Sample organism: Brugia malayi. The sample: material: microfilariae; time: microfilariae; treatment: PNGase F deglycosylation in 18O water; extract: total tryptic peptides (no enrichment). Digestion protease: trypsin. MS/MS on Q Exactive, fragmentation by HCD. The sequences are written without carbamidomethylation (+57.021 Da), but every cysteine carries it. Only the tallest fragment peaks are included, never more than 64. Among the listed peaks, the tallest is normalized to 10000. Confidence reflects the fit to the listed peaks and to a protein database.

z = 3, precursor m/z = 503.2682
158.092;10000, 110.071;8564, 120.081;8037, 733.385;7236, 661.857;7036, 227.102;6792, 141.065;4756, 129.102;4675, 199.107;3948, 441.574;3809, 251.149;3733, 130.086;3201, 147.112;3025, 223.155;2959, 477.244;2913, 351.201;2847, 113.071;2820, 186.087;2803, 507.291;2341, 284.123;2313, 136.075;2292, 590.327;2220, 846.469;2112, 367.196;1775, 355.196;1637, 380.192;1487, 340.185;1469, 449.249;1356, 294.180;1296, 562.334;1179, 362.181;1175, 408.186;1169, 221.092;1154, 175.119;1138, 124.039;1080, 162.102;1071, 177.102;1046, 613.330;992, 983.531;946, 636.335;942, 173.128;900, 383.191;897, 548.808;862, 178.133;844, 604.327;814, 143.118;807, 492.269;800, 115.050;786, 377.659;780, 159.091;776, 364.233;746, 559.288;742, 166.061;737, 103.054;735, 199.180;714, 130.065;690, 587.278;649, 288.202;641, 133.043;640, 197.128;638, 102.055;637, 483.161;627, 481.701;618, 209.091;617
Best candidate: NAPELHLPEGVGFK, 0.99
Mods: none; Molecular formula: C69H106N18O20; Calculated monoisotopic mass: 1506.7831 Da; Bonds covered: 11 of 13; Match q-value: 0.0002; Order taken from the database: N1-A2, G10-V11
Matched peaks: 158.092 = a2, 110.071 = Imm-H, 120.081 = Imm-F, 733.385 = y7, 661.857 = y12^2, 227.102 = internal-PE, 129.102 = y1-18, 199.107 = internal-PE-28, 441.574 = y12^3, 251.149 = internal-LH, 130.086 = y1-17, 147.112 = y1, 223.155 = internal-LH-28, 477.244 = internal-PELH, 351.201 = y3, 186.087 = b2, 507.291 = y5, 284.123 = internal-PEG, 590.327 = internal-PELHL, 846.469 = y8, 367.196 = y7^2, 380.192 = internal-ELH, 340.185 = internal-PEL, 294.180 = y2, 362.181 = internal-ELH-18, 613.330 = y11^2, 983.531 = y9, 636.335 = y6, 383.191 = internal-PEGV, 548.808 = y10^2, 604.327 = y11-18^2, 492.269 = y9^2, 364.233 = internal-LHL, 587.278 = internal-PEGVGF, 102.055 = Imm-E, 209.091 = internal-PE-18